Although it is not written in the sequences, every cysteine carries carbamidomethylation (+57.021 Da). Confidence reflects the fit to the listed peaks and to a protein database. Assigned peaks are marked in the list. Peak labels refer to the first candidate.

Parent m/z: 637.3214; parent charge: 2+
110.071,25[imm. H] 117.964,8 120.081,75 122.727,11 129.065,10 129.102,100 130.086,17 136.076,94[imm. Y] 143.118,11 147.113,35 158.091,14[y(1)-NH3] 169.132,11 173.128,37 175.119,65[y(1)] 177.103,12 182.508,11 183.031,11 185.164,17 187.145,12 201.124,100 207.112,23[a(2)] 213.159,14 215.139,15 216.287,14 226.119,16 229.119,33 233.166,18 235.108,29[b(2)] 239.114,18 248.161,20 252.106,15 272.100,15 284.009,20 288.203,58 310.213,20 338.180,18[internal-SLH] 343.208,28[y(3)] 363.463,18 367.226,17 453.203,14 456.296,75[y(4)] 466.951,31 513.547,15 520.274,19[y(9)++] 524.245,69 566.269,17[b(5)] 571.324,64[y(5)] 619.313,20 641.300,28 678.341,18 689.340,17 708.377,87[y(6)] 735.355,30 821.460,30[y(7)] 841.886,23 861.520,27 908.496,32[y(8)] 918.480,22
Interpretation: YAMSLHDLPAR
Confidence: 99%
Alternatives: none in contention
Modified residues: none; Mass error: -0.2 ppm; Bond coverage: 8 of 10; Stretches of unproven order: Y1-A2, P9-A10

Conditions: Species of origin: Homo sapiens. Fragment ions were generated by HCD.